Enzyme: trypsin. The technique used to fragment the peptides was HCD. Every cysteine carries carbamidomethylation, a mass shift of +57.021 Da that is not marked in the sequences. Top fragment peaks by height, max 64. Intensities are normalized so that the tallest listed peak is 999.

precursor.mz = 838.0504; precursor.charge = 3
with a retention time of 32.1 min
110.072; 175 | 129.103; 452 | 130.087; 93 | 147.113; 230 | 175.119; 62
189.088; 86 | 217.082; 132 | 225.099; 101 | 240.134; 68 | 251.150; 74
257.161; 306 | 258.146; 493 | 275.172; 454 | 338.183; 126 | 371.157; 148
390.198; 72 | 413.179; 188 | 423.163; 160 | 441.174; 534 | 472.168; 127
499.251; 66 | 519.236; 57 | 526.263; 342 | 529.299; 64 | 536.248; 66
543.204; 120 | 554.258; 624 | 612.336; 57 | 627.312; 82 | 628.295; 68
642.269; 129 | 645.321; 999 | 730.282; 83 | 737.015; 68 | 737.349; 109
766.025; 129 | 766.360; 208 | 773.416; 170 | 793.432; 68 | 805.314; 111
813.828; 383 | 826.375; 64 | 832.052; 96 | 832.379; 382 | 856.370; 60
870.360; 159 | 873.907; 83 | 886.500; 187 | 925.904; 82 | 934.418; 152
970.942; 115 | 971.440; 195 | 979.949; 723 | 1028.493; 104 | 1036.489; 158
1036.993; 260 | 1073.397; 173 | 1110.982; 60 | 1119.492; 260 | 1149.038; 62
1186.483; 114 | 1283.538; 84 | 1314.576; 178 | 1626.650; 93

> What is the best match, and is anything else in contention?
SESHLPDRDMDNNDLKPSADQK - 0.99

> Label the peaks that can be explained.
  110.072 immonium H
  129.103 y1-H2O
  130.087 y1-NH3
  147.113 y1
  189.088 a2
  217.082 b2
  225.099 internal-SH
  251.150 internal-HL
  257.161 y2-H2O
  258.146 y2-NH3
  275.172 y2
  338.183 internal-SHL
  371.157 internal-PSAD
  390.198 y3
  413.179 a4
  423.163 b4-H2O
  441.174 b4
  519.236 b9++
  526.263 a5
  536.248 b5-H2O
  554.258 b5
  627.312 y6-H2O
  628.295 y6-NH3
  642.269 b11++
  645.321 y6
  730.282 internal-PDRDMD
  737.015 y19+++
  737.349 y19+++ isotope
  766.025 y20+++
  766.360 y20+++ isotope
  773.416 y7
  805.314 b14-NH3++
  813.828 b14++
  832.052 prec-H2O+++
  832.379 prec-NH3+++
  873.907 y15++
  886.500 y8
  925.904 b16-NH3++
  934.418 b16++
  970.942 y17-H2O++
  971.440 y17-NH3++
  979.949 y17++
  1036.489 y18++
  1036.993 y18++ isotope
  1110.982 b20-NH3++
  1119.492 b20++
  1283.538 b11
  1626.650 b14